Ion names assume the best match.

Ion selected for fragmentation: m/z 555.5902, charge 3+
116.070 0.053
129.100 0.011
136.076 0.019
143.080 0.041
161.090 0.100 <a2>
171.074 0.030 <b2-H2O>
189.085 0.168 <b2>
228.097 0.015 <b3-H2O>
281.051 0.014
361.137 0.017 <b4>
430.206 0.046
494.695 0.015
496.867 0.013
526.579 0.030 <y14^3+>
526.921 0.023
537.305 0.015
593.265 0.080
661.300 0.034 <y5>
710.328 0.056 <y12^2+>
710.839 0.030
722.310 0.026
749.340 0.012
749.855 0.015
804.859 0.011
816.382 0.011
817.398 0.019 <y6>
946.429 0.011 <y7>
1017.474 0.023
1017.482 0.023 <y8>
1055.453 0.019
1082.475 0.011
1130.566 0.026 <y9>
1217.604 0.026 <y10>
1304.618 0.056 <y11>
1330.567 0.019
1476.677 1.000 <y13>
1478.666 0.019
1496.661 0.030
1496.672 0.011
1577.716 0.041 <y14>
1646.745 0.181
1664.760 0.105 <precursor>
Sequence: STGDSSLAERPEC(cam)QK, 99%
Mods: carbamidomethylation on C13
Chemical formula: C65H109N21O28S
Calculated mass: 1663.7472 Da
Precursor error: +1.0 ppm
Explained intensity: 70%
Organism: Actinidia chinensis
Precursor neutral mass: 1663.749 Da

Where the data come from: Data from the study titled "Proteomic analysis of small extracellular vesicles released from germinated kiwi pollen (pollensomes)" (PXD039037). The biological source of the sample is Actinidia chinensis. Digestion protease: trypsin. Source instrument: TripleTOF 6600.